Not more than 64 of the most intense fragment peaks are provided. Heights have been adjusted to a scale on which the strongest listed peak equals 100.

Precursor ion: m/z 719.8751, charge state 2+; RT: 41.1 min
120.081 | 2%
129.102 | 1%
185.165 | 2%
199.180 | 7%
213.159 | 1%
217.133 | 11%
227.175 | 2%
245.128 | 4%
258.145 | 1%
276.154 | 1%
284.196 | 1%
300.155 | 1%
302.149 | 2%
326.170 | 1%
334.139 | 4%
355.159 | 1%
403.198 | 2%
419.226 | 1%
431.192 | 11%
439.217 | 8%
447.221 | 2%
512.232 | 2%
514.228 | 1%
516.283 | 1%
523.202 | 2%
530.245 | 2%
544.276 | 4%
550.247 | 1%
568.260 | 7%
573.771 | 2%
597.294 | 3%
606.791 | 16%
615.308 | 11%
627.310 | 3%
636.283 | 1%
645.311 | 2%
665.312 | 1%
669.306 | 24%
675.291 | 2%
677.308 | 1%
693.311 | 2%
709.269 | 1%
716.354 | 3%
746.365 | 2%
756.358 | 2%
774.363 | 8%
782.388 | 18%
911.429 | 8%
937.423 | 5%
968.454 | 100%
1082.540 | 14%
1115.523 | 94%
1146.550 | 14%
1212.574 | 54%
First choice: IIPFGEITEYEK
P(correct): 99%
Other possibilities: nothing close
Modifications: none; Chemical formula: C68H103N13O21; Monoisotopic mass: 1437.7391 Da; Precursor mass error: -2.4 ppm; Matched intensity: 80%; Bonds covered: 9 of 11; Protein: Malate dehydrogenase (PPAR00522_LOCUS17819, A0A6U0Y689); Measured neutral mass: 1437.736 Da; Residues whose order the peaks leave open: E11-K12
Fragment matches: 120.08 [immonium F] | 129.10 [y1-H2O] | 199.18 [a2] | 217.13 [int PF-CO] | 227.18 [b2] | 245.13 [int PF] | 258.15 [y2-H2O] | 276.15 [y2] | 300.16 [int GEI] | 302.15 [int PFG] | 334.14 [int FGE] | 431.19 [int PFGE] | 439.22 [y3] | 447.22 [int FGEI] | 523.20 [int TEYE] | 544.28 [int PFGEI] | 550.25 [y4-H2O] | 568.26 [y4] | 606.79 [y10++] | 669.31 [y5] | 782.39 [y6] | 911.43 [y7] | 968.45 [y8] | 1115.52 [y9] | 1212.57 [y10]

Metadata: Species of origin: Polytomella sp. SAG 198.80. Recorded for this sample: strain: SAG 198.80; material: cells; medium: HBP medium with butyrate (1 gC/L); time: exponential growth phase. Protease used: trypsin. Mass spectrometer: Q Exactive HF.